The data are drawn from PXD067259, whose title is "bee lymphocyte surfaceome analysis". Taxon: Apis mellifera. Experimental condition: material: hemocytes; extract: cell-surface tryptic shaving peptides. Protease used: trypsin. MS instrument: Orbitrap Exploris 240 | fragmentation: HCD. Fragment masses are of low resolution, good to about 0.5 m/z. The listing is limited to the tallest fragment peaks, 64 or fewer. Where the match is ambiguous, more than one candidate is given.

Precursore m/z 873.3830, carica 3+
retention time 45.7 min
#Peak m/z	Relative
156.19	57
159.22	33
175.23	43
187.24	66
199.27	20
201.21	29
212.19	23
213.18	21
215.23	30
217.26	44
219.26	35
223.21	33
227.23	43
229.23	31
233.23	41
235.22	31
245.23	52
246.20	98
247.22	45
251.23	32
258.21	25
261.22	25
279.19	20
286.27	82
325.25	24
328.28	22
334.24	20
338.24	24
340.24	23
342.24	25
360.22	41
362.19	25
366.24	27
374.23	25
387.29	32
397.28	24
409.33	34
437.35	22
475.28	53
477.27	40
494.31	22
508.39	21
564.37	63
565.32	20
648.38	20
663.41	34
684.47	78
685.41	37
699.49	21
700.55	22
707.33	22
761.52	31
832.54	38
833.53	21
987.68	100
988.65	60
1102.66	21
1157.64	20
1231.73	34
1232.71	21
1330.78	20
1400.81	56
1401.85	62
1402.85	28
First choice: ADVFSYDEDDMVEDPNLVSHLAH
Reliability: very strong
Could also be: none in contention
Chemical formula: C113H164N28O42S
Calculated monoisotopic mass: 2617.1279 Da
Matched intensity: 36%
Source protein: Ubiquitin carboxyl-terminal hydrolase (552324, A0A7M7R8P2)
Position in protein: 248-270
Protein's organism: Apis mellifera
Observed mass: 2617.127 Da
Termini: one end was not made by the enzyme
Order not fixed by the main ion series: A1-D2, F4-S5, D7-D10, P15-L17
Assigned peaks:
y1: 156.19
y2: 227.23
y3: 340.24
y4: 477.27
y5: 564.37
y6: 663.41
y9: 987.68
y9^2+: 494.31
y10: 1102.66
y11: 1231.73
y12: 1330.78
y18^3+: 700.55
b2: 187.24
b3: 286.27
b6^2+: 342.24
b10: 1157.64
a2: 159.22
a3: 258.21
y5 isotope: 565.32
y9 isotope: 988.65
y11 isotope: 1232.71